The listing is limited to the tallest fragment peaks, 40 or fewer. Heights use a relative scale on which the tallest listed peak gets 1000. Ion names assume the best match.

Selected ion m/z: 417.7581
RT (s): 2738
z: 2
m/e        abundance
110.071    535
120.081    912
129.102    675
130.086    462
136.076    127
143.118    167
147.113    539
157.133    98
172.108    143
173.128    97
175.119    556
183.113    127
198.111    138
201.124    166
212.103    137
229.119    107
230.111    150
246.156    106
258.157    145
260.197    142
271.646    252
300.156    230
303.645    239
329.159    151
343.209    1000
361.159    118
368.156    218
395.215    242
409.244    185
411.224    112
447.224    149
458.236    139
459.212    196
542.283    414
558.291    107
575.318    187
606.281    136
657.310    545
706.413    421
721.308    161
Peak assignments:
immonium F 120.081
y1-H2O 129.102
y1-NH3 130.086
y1 147.113
y2 260.197
GEL internal 300.156
precursor-NH3++ 409.244
b4-NH3 411.224
GELF internal 447.224
b5-NH3 558.291
b5 575.318
y6 706.413
Best match: KGELFIK
Chance of being right: 45%
Close rivals: KGEIFIK (confidence 45%)
These differ only by I and L, which have the same mass.

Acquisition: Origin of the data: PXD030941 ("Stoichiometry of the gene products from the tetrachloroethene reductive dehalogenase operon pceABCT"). The origin of the sample is Dehalobacter restrictus. The proteins underwent trypsin digestion. How were the spectra acquired? On Orbitrap Exploris 480, using HCD.